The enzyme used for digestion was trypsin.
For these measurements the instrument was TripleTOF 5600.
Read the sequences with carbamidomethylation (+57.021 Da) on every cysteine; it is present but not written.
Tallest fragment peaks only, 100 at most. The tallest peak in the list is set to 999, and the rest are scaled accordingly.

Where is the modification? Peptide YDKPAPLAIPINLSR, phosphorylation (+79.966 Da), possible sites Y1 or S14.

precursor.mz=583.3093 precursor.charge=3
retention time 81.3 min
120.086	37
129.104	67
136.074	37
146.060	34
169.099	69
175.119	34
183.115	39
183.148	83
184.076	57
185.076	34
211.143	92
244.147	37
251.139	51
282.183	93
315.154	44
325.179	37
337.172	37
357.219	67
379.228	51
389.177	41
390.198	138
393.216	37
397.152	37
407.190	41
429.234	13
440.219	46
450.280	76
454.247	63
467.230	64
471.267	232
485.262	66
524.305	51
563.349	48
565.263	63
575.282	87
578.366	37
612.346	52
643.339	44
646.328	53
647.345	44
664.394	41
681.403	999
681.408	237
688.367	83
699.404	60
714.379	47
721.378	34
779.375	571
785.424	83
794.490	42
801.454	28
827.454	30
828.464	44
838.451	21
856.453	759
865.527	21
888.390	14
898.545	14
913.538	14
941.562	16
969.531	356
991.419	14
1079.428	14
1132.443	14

The evidence from y6 at 779.375, b8 at 856.453 and b9 at 969.531 fits S14 and not Y1. The peptide is YDKPAPLAIPINLS(+79.97)R; the site is S14.

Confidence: confident, 99%
Ion assignments: 136.074 immonium Y, 175.119 y1, 183.148 int(PL-CO), 211.143 int(PL), 282.183 int(APL), 357.219 y3-H3PO4, 389.177 b3-H2O, 390.198 y6 2+, 393.216 b7 2+, 407.190 b3, 471.267 y4-H3PO4, 575.282 b5, 681.403 y6-H3PO4, 779.375 y6, 785.424 b7, 794.490 y7-H3PO4, 828.464 a8, 838.451 b8-H2O, 856.453 b8, 865.527 y8-H3PO4, 969.531 b9